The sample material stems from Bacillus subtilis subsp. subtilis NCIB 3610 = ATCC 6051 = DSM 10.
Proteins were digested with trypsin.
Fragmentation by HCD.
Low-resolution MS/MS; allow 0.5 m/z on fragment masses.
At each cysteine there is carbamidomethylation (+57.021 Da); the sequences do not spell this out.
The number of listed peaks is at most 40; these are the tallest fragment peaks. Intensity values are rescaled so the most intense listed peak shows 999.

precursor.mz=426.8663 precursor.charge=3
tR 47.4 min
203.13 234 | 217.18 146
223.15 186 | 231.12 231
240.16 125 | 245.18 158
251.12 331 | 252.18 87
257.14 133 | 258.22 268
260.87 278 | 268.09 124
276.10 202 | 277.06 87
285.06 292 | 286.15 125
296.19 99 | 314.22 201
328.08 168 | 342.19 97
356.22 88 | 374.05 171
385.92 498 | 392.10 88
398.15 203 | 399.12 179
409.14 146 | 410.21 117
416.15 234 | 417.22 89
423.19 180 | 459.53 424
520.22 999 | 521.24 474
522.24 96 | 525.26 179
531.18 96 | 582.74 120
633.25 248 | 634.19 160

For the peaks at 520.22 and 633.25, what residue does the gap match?
gap=113.03; residue=leucine or isoleucine (L/I); residue mass=113.08

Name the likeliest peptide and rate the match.
* DDMFHIPFEK | 0.99

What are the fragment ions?
520.22 y4; 385.92 y6^2; 459.53 y7^2; 633.25 y5; 276.10 y2; 423.19 y3